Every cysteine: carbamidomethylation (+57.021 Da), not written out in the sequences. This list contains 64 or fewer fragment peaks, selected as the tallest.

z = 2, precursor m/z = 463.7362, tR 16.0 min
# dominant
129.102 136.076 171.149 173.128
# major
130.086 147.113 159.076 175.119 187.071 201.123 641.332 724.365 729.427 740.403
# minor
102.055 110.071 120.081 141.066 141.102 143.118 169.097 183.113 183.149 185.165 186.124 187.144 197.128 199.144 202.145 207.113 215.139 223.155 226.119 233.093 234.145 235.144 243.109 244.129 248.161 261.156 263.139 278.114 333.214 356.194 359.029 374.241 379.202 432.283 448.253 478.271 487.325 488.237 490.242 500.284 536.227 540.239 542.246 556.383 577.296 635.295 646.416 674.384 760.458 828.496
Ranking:
#1 GEVYVMTK	confident
Modified residues: none
Formula: C41H67N9O13S
Matched intensity: 33%
Backbone bonds with an ion: 6 of 7
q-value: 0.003
Peaks accounted for:
| m/z | ion |
|---|---|
| 147.113 | y1 +K |
| 248.161 | y2 +T |
| 379.202 | y3 +M |
| 478.271 | y4 +V |
| 641.332 | y5 +Y |
| 740.403 | y6 +V |
| 187.071 | b2 +GE |
| 129.102 | y1-H2O |
| 130.086 | y1-NH3 |
| 159.076 | a2 |
| 102.055 | imm(E) |
| 136.076 | imm(Y) |

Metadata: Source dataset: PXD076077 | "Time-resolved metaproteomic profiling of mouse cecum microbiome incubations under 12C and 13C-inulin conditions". Digestion of the proteins employed trypsin. MS2 spectra: HCD, acquired on Orbitrap Fusion.